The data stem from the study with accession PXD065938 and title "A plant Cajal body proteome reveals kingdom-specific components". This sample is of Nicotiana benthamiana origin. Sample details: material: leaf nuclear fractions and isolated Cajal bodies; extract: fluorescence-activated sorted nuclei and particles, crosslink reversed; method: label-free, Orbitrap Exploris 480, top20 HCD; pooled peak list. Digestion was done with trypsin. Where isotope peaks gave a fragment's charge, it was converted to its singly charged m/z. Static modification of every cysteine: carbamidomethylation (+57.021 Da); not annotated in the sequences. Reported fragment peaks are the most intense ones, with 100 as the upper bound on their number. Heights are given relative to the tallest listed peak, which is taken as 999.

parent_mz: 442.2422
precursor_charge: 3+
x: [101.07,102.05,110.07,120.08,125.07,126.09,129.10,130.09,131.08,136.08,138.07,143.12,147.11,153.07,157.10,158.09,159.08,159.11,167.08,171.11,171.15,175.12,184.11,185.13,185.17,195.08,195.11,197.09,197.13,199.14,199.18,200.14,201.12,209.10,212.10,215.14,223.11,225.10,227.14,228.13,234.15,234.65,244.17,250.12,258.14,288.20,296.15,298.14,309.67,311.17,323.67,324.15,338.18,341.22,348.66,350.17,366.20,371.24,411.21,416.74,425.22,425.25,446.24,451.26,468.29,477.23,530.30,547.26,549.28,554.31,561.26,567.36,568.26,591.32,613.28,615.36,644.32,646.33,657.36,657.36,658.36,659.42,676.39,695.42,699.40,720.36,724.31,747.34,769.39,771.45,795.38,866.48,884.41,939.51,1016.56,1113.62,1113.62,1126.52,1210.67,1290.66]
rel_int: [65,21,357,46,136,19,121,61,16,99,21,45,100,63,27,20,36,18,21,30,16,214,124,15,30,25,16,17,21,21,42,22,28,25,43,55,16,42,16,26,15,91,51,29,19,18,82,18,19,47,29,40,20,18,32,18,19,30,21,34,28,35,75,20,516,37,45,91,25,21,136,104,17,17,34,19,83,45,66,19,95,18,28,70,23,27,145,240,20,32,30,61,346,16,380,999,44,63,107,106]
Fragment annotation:
y1: 175.12
y3: 371.24
y4: 468.29
y4 2+: 234.65
y5: 567.36
y6: 695.42
y7 2+: 416.74
y9: 1016.56
y10: 1113.62
y11: 1210.67
b2: 212.10
y1-NH3: 158.09
y4-NH3: 451.26
b2-NH3: 195.08
b6-NH3: 613.28
a2: 184.11
internal PP: 195.11
internal VP: 197.13
internal QV-CO: 200.14
internal SH: 225.10
internal QV: 228.13
internal PPSHQ: 547.26
internal PSHQV: 549.28
internal PPPSHQ: 644.32
internal PPSHQV: 646.33
imm(Q): 101.07
imm(H): 110.07
Proposed peptide: NPPPSHQVPPVR
P(correct): 99%
Molecular formula: C59H93N19O16; Matched intensity: 51%; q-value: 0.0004; Order not fixed by the main ion series: P4-S5, P10-V11